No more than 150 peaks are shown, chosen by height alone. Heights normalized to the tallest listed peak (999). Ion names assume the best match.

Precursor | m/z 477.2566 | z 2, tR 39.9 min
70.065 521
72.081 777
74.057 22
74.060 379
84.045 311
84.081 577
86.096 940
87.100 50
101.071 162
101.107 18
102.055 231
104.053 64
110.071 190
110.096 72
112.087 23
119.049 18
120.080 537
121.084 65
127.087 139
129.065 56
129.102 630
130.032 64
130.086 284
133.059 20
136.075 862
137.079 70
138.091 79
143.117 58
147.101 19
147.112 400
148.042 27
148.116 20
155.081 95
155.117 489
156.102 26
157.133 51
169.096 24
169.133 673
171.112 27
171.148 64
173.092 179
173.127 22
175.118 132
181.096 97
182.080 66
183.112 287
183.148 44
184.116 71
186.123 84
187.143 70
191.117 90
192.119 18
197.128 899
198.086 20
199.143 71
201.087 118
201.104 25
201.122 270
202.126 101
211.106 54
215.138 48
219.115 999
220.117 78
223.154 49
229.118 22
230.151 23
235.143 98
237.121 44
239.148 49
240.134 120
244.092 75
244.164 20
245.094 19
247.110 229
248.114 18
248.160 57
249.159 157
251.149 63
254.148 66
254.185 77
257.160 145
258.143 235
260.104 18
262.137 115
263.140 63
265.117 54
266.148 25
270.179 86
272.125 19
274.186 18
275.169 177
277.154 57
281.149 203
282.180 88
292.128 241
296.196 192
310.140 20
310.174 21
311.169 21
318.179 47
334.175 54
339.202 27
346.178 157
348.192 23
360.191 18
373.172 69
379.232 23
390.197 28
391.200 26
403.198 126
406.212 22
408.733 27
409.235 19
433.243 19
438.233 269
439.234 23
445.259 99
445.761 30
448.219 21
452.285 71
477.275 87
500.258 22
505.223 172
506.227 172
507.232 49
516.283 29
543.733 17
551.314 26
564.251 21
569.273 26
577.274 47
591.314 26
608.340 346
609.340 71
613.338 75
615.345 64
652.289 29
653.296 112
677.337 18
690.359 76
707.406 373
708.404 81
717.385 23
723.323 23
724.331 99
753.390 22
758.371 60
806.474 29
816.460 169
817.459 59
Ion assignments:
  147.112 y1 +K
  275.169 y2 +Q
  438.233 y3 +Y
  551.314 y4 +I
  608.340 y5 +G
  707.406 y6 +V
  806.474 y7 +V
  247.110 b2 +M[Oxidation]V
  346.178 b3 +V
  403.198 b4 +G
  516.283 b5 +I
  129.102 y1-H2O
  130.086 y1-NH3
  257.160 y2-H2O
  258.143 y2-NH3
  591.314 y5-NH3
  183.112 b2-CH4SO
  282.180 b3-CH4SO
  339.202 b4-CH4SO
  452.285 b5-CH4SO
  615.345 b6-CH4SO
  219.115 a2
  445.259 precursor-CH4SO²⁺
  270.179 VGI internal
  334.175 GIY internal
  433.243 VGIY internal
  72.081 imm(V)
  84.045 imm(Q-NH3)
  84.081 imm(K-NH3)
  86.096 imm(L/I)
  101.071 imm(Q)
  101.107 imm(K)
  104.053 imm(M)
  136.075 imm(Y)
  87.100 imm(L/I) M+1
  137.079 imm(Y) M+1
  148.116 y1 M+1
  184.116 b2-CH4SO M+1
  220.117 a2 M+1
  248.114 b2 M+1
  439.234 y3 M+1
  445.761 precursor-CH4SO²⁺ M+1
  609.340 y5 M+1
  708.404 y6 M+1
Match: M[Oxidation]VVGIYQK
Assignment confidence: 0.90
Modifications: oxidation on M1; Formula: C43H72N10O12S; Precursor error: -6.9 ppm; Intensity explained: 49%; Cleavages seen: 7 of 7; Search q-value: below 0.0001; Protein match: DUOX (MEDL_49122, A0A8S3TSJ0); Residues: 297-304; Taxon: Mytilus edulis; Observed mass: 952.499 Da; Order taken from the database: none

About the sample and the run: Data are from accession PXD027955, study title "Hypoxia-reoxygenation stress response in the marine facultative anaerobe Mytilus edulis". In terms of species, the sample is from Mytilus edulis. Recorded for this sample: material: digestive gland mitochondria; extract: phosphoprotein enrichment; treatment: normoxic control. Protease for the digest: trypsin. Instrument for these spectra: Q Exactive.